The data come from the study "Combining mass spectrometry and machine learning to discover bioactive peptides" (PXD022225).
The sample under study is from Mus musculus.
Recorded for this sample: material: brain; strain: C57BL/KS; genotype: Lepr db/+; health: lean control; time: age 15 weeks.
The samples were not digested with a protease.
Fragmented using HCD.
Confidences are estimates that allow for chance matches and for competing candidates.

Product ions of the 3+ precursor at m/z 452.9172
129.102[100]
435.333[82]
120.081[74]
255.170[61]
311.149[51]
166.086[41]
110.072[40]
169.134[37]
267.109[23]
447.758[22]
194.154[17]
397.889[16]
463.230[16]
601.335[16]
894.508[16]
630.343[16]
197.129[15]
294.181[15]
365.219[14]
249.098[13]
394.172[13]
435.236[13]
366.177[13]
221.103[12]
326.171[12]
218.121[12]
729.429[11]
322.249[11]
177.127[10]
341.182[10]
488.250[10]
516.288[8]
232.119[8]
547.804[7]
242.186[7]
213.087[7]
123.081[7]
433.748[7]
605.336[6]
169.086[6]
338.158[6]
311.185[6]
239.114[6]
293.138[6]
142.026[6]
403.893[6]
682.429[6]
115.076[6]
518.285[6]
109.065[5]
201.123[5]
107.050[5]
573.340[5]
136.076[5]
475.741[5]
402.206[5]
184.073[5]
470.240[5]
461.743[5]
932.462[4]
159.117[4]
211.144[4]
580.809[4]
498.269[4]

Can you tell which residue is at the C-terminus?
F, phenylalanine.

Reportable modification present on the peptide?
No, none to report.

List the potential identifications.
PVEHPDKFLKF - near certain

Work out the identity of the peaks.
H immonium at 110.072; F immonium at 120.081; y(1) at 166.086; a(2) at 169.134; b(2) at 197.129; b(4) 2+ at 232.119; y(2) at 294.181; b(3) at 326.171; b(6) 2+ at 338.158; int(PDK) at 341.182; int(VEH) at 366.177; b(7) 2+ at 402.206; a(4) at 435.236; y(7) 2+ at 447.758; b(4) at 463.230; b(8) 2+ at 475.741; int(PDKF) at 488.250; y(8) 2+ at 516.288; y(9) 2+ at 580.809; int(PDKFL) at 601.335; y(10) 2+ at 630.343; y(5) at 682.429; int(PDKFLK) at 729.429; y(7) at 894.508; b(8)-H2O at 932.462

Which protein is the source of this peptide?
Transitional endoplasmic reticulum ATPase (Vcp, Q01853), residues 496 to 506.